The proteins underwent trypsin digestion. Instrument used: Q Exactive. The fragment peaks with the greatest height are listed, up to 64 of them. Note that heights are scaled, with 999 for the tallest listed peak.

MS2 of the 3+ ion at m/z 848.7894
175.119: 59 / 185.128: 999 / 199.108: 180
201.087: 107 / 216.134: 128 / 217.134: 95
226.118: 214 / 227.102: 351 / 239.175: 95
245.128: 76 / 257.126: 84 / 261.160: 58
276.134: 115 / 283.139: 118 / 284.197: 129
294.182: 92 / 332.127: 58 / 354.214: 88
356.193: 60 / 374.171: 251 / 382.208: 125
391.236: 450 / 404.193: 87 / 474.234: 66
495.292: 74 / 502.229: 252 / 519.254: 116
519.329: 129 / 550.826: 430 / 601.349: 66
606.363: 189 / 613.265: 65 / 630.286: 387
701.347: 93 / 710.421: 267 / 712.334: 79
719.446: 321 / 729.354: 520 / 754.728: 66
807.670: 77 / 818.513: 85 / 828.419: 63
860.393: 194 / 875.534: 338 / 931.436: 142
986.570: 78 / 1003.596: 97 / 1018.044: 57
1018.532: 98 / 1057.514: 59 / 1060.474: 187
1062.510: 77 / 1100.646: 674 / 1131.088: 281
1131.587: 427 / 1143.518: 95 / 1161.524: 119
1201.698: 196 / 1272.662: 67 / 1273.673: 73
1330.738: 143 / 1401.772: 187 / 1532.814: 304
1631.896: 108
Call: none found